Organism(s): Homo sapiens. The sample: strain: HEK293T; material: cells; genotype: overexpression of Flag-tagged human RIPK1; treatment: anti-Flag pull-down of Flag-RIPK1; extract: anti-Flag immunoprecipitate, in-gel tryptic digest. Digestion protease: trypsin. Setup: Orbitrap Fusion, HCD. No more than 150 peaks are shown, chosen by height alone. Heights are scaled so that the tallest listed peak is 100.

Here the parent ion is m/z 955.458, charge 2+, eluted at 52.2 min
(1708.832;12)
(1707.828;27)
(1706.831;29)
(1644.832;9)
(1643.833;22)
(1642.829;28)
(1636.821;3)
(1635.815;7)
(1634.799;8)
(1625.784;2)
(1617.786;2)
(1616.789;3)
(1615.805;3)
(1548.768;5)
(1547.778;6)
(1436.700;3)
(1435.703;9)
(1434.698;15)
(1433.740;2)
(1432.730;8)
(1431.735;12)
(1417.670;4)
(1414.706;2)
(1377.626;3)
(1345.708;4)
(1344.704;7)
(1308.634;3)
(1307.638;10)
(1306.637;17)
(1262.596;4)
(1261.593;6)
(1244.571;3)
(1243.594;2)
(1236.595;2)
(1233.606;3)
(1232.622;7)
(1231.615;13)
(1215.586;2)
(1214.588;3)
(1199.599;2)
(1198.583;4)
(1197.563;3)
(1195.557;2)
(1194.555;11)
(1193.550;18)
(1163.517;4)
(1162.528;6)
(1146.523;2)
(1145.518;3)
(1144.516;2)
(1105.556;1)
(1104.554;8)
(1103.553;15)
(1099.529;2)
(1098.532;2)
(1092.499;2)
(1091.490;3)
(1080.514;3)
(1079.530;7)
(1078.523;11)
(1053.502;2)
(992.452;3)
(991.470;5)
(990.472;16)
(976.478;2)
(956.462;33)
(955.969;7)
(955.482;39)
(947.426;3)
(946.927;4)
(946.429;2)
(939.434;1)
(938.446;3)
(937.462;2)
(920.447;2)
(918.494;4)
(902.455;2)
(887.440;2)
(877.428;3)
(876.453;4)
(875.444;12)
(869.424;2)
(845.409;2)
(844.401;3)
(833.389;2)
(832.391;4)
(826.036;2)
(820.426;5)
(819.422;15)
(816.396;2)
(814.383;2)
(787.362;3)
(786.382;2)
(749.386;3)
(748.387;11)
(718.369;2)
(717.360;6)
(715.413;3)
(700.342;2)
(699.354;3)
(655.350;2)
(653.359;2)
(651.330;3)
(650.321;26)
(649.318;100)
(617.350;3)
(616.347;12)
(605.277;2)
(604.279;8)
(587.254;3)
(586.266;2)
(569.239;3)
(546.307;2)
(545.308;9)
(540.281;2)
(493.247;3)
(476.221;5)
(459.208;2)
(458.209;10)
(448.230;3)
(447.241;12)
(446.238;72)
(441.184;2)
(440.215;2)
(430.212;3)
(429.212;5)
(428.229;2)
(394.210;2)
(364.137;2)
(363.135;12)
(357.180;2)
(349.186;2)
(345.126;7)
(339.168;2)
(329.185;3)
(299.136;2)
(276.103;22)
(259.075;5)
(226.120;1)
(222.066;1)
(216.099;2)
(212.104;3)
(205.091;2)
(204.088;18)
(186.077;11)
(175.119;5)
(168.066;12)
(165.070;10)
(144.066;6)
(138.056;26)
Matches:
  M[Oxidation]QSLQLDC[Carbamidomethyl]VAVPSSR + O-linked sugar of composition HexNAc1 (+203.079 Da) (site open) [90%]
Measured neutral mass: 1908.901 Da
Labelled peaks: 138.056 -> HexNAc fragment oxonium; 144.066 -> HexNAc fragment oxonium; 168.066 -> HexNAc-2H2O oxonium; 175.119 -> y1; 186.077 -> HexNAc-H2O oxonium; 204.088 -> HexNAc oxonium; 205.091 -> HexNAc oxonium 13C; 212.104 -> b2-CH4SO; 216.099 -> QS internal; 259.075 -> b2-NH3; 276.103 -> b2; 299.136 -> b3-CH4SO; 329.185 -> QSL internal; 345.126 -> b3-H2O; 349.186 -> y3; 357.180 -> QLD internal; 363.135 -> b3; 364.137 -> b3 13C; 428.229 -> y4-H2O; 429.212 -> y4-NH3; 430.212 -> C[Carbamidomethyl]VAV internal; 446.238 -> y4; 447.241 -> y4 13C; 458.209 -> b4-H2O; 459.208 -> b4-H2O 13C; 476.221 -> b4; 540.281 -> b5-CH4SO; 545.308 -> y5; 546.307 -> y5 13C; 586.266 -> b5-H2O; 587.254 -> b5-NH3; 604.279 -> b5; 605.277 -> b5 13C; 616.347 -> y6; 617.350 -> y6 13C; 699.354 -> b6-H2O; 700.342 -> b6-NH3; 715.413 -> y7; 717.360 -> b6; 718.369 -> b6 13C; 814.383 -> b7-H2O; 832.391 -> b7; 833.389 -> b7 13C; 875.444 -> y8; 876.453 -> y8 13C; 990.472 -> y9; 991.470 -> y9 13C; 1091.490 -> b9; 1092.499 -> b9 13C; 1098.532 -> b10-CH4SO; 1099.529 -> b10-CH4SO 13C; 1103.553 -> y10; 1104.554 -> y10 13C; 1105.556 -> y10 13C2; 1144.516 -> b10-H2O; 1145.518 -> b10-H2O 13C; 1146.523 -> b10-H2O 13C2; 1162.528 -> b10; 1214.588 -> y11-NH3; 1215.586 -> y11-NH3 13C; 1231.615 -> y11; 1232.622 -> y11 13C; 1233.606 -> a11; 1243.594 -> b11-H2O; 1244.571 -> b11-NH3; 1261.593 -> b11; 1262.596 -> b11 13C; 1344.704 -> y12; 1345.708 -> y12 13C; 1414.706 -> y13-NH3; 1431.735 -> y13; 1432.730 -> y13 13C; 1433.740 -> y13 13C2; 1706.831 -> Y0; 1707.828 -> Y0 13C; 1708.832 -> Y0 13C2